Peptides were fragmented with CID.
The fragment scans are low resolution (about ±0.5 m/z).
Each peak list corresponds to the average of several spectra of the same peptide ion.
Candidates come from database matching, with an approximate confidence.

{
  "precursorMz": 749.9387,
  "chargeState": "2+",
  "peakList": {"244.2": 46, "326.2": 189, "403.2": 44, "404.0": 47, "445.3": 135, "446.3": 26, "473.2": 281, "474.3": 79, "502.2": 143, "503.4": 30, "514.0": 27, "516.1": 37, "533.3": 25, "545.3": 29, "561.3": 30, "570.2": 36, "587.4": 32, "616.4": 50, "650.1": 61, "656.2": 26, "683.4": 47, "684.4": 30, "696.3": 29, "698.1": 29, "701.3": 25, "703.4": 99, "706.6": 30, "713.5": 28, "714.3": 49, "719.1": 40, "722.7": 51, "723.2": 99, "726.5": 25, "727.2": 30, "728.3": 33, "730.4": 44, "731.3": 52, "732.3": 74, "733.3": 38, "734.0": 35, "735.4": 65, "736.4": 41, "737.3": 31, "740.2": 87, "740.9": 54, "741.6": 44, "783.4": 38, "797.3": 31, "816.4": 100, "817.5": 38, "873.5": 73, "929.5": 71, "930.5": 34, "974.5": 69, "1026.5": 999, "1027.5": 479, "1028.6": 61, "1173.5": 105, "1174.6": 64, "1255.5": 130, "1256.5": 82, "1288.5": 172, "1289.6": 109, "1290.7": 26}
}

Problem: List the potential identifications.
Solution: FVLLPNIDLVMPK
How sure: highly likely, 95%
Alternative assignments: none close

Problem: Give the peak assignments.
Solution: {"y2+": 244.2, "a4+": 445.3, "b4+": 473.2, "y5+": 587.4, "prec-H2O++": 740.9, "y8+": 929.5, "y8+ isotope": 930.5, "y9+": 1026.5, "y9+ isotope": 1027.5, "b11+": 1255.5, "b11+ isotope": 1256.5}